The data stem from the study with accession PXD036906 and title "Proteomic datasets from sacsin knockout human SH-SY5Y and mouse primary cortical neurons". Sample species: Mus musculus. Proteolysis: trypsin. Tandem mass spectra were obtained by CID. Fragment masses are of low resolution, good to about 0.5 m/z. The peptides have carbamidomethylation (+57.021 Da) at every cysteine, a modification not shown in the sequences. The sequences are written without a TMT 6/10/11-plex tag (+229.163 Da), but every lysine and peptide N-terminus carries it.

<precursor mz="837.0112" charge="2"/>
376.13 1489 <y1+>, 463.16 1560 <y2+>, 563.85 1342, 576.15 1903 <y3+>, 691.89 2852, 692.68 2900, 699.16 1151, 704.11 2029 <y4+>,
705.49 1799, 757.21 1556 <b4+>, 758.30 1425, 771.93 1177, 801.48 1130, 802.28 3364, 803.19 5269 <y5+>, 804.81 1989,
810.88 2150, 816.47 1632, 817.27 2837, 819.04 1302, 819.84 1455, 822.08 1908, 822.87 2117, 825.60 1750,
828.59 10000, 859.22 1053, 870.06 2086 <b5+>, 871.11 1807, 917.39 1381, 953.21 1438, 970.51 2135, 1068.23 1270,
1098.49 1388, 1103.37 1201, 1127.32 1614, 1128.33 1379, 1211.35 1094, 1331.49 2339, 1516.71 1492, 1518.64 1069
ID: INNWIVQLSK (prob. 0.99)
Elemental formula: C72[13C]8H131N17[15N]2O19
Calculated mass: 1672.0078 Da
Precursor mass error: +0.0 ppm
Explained intensity: 20%
Cleavages seen: 6 of 9
Order taken from the database: I1-W4